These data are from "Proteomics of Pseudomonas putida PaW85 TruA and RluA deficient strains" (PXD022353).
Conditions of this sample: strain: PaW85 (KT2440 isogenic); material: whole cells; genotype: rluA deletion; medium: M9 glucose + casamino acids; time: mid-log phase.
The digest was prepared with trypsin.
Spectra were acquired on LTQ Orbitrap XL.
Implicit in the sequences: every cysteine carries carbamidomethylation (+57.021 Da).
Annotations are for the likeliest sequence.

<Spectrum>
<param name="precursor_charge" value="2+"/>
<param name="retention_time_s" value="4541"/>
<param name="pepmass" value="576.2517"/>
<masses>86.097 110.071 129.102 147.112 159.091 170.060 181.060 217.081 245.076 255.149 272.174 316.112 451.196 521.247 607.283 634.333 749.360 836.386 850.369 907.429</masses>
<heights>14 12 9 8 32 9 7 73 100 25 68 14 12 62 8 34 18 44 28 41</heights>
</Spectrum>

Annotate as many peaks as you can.
521.247 y5; 634.333 y6 +L; 749.360 y7 +D; 836.386 y8 +S; 907.429 y9 +A; 245.076 b2 +DE; 316.112 b3 +A; 217.081 a2; 86.097 Imm-L/I

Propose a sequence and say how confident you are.
  DEASDLGGTMR - 99%

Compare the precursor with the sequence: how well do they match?
By calculation the m/z is 576.2535, which means an error of -3.1 ppm.

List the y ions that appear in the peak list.
y5, y6, y7, y8 and y9.

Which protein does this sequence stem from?
CTP synthase (pyrG, Q88MG1), residues 429 to 439.

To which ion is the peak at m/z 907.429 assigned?
m/z 907.429 represents y9, namely the last 9 residues (ASDLGGTMR), charge 1+.